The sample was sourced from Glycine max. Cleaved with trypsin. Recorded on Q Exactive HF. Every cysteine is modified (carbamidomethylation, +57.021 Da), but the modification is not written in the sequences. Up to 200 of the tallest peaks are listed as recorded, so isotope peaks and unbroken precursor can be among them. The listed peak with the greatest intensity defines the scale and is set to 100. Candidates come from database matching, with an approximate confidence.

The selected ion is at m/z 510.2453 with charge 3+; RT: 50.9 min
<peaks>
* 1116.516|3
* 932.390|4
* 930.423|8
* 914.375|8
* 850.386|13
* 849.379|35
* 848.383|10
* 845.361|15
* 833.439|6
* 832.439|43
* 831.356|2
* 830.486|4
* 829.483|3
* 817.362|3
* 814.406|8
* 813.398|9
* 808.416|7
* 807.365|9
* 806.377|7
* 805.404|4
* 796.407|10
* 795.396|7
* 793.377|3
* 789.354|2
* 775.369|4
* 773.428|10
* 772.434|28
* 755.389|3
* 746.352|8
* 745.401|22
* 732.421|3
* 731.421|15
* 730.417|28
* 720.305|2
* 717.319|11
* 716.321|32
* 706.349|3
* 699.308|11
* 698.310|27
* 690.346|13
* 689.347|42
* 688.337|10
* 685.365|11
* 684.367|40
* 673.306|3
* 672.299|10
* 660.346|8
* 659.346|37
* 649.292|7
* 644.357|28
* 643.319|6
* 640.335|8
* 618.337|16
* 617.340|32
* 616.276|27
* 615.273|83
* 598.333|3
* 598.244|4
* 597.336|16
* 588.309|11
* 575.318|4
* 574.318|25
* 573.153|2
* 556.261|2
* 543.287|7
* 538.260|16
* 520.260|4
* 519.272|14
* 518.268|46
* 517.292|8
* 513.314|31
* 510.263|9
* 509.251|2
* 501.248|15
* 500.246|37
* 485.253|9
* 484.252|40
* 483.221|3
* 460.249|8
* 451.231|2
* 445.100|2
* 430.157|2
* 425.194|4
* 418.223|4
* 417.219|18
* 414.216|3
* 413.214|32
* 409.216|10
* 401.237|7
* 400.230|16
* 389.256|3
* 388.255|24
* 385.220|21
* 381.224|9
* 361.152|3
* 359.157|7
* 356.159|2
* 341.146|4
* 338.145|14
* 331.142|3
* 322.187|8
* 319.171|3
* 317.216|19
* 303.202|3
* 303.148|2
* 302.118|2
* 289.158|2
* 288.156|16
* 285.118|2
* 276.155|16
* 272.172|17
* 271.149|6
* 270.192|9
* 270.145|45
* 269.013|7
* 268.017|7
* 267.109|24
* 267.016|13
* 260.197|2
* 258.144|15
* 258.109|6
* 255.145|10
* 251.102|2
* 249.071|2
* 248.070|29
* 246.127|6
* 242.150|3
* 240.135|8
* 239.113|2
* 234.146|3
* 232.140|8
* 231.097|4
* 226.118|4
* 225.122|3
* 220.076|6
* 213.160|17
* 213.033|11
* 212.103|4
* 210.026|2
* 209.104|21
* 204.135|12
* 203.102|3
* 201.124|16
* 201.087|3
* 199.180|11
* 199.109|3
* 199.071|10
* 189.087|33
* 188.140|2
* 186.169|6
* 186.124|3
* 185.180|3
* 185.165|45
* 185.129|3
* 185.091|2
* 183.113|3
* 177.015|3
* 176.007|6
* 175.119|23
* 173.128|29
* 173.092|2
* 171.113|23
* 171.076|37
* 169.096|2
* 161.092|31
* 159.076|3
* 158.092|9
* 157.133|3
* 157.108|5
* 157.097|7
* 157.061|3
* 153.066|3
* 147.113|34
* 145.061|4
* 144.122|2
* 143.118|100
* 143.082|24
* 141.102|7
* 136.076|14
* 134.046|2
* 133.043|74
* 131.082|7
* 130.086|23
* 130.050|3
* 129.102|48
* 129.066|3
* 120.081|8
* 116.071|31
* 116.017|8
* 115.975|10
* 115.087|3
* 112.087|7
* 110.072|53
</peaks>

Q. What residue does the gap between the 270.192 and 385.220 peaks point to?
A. Gap of 115.028 observed, consistent with residue mass 115.027 for aspartate (D).

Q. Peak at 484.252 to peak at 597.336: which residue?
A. Measured gap 113.084 versus residue mass 113.084: a match to leucine or isoleucine (L/I).

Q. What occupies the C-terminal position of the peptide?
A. Lysine, symbol K.

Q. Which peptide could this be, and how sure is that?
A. RLDDDTESLAHEK
Match probability: 0.99

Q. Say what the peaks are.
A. b5 = 615.273, imm(H) = 110.072, y1-H2O = 129.102, y4 = 484.252, y6 = 684.367, b4 = 500.246, y1 = 147.113, b6 = 716.321, y3 = 413.214, b6-H2O = 698.310, b5 isotope = 616.276, y1-NH3 = 130.086, b3 = 385.220, y5 = 597.336, y2 = 276.155, b7 = 845.361, b4 isotope = 501.248, y2-H2O = 258.144, int(AHE) = 338.145, b6 isotope = 717.319, b6-H2O isotope = 699.308, y6 isotope = 685.365, int(SLAH) = 409.216, b2 = 270.192, y4 isotope = 485.253, int(LAH) = 322.187, y7-H2O = 795.396, imm(R-NH3) = 112.087, b8 = 932.390, b5-NH3 = 598.244, b4-NH3 = 483.221, b10 = 1116.516, y3 isotope = 414.216, a7 = 817.362, int(LAHE) = 451.231
Likely interfering peptide: STVLVTGAGGR [z=2] - y1 = 175.119, b2 = 189.087, y2 = 232.140, b3 = 288.156, b4 = 401.237, y5 = 417.219, y6 = 518.268, y7 = 617.340, y8 = 730.417